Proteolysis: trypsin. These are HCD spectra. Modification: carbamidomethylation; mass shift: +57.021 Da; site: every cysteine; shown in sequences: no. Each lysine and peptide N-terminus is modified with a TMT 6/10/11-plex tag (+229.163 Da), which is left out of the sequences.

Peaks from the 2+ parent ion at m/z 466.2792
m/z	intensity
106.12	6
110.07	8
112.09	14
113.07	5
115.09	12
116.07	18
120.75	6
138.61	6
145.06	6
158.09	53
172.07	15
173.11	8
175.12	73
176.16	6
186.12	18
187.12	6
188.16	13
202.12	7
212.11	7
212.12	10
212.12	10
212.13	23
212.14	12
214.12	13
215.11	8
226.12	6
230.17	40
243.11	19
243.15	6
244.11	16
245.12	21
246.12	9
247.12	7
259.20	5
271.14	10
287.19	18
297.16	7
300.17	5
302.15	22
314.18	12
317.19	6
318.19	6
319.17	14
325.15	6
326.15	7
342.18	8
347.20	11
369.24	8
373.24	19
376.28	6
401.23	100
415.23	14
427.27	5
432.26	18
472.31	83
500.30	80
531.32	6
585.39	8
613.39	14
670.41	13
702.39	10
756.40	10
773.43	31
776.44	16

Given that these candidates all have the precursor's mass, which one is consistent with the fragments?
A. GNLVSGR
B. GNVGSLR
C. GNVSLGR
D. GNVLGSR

D: GNVLGSR. b and y ions matched in the spectrum: 6 for A, 6 for B, 6 for C and 9 for D.

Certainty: 99%
Annotation:
112.09 immonium R-NH3
145.06 int GS
158.09 y1-NH3
175.12 y1
186.12 int NV-CO
214.12 int NV
230.17 intact tag
245.12 y2-NH3
259.20 a1
287.19 b1
302.15 y3-NH3
314.18 y6-H2O^2
319.17 y3
373.24 a2
401.23 b2
415.23 y4-NH3
432.26 y4
472.31 a3
500.30 b3
531.32 y5
585.39 a4
613.39 b4
670.41 b5